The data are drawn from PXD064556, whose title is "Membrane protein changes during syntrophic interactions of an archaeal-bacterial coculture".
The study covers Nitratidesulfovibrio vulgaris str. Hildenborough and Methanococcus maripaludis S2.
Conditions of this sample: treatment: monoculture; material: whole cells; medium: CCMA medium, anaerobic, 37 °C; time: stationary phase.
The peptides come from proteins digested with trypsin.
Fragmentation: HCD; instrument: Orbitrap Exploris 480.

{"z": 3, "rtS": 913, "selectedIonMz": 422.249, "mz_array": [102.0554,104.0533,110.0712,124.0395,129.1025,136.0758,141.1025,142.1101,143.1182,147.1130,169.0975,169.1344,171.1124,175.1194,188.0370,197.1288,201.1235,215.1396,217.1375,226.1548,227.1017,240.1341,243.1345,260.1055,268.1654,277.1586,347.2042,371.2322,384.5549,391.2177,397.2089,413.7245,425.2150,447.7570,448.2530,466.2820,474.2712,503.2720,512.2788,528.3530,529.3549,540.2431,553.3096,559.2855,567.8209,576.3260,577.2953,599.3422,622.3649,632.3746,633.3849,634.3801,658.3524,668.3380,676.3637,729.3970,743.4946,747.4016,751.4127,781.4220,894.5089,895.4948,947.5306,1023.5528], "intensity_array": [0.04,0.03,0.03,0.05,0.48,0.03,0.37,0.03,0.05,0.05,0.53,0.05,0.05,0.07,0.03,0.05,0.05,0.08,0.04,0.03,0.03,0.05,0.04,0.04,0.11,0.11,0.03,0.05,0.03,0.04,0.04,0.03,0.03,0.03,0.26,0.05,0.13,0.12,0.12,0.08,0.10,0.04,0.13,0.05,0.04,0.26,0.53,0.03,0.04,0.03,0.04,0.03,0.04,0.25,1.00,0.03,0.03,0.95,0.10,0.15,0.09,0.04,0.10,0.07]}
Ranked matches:
1. IKELLDSYRK 0.50
2. IKEILDSYRK 0.50
These differ only by I and L, which have the same mass.
Neutral mass: 1263.725 Da
Peak identities (first sequence):
147.1130 → y1
466.2820 → y3
553.3096 → y4
277.1586 → y4^2+
668.3380 → y5
781.4220 → y6
391.2177 → y6^2+
894.5089 → y7
447.7570 → y7^2+
1023.5528 → y8
512.2788 → y8^2+
576.3260 → y9^2+
384.5549 → y9^3+
371.2322 → b3
129.1025 → y1-H2O
503.2720 → y8-H2O^2+
102.0554 → imm. E
136.0758 → imm. Y